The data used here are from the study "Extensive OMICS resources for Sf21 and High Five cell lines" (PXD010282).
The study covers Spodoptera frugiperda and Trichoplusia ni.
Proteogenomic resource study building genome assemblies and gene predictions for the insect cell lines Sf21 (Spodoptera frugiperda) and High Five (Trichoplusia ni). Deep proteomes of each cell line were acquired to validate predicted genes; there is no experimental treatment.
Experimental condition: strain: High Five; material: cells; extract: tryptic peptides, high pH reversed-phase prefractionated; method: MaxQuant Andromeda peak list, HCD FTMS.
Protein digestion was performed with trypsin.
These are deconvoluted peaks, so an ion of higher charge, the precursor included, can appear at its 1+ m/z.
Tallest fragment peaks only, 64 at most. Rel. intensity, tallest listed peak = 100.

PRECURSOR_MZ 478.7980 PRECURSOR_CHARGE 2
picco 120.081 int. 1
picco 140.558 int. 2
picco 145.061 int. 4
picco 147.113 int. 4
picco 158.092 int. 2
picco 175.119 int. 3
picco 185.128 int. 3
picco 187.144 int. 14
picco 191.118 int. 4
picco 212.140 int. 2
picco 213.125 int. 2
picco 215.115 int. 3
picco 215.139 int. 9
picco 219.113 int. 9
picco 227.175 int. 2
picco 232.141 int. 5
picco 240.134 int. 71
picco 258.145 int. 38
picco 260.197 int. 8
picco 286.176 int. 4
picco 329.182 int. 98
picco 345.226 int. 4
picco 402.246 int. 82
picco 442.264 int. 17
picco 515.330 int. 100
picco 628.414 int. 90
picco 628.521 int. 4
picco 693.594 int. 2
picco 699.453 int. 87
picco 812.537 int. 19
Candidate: [Carbamyl]-TLAILGLGR
Match probability: 0.90
Modifications: carbamylation on the N-terminus | Formula: C42H77N13O12 | Calculated mass: 955.5815 Da | Intensity explained: 91% | Bond coverage: 8 of 8 | Observed mass: 955.581 Da | Order not fixed by the main ion series: none
Peak labels: 145.06 [b1], 158.09 [y1-NH3], 175.12 [y1], 185.13 [LA internal], 215.12 [y2-NH3], 227.18 [IL internal], 232.14 [y2], 240.13 [b2-H2O], 258.15 [b2], 329.18 [b3], 345.23 [y3], 402.25 [y4], 442.26 [b4], 515.33 [y5], 628.41 [y6], 699.45 [y7], 812.54 [y8]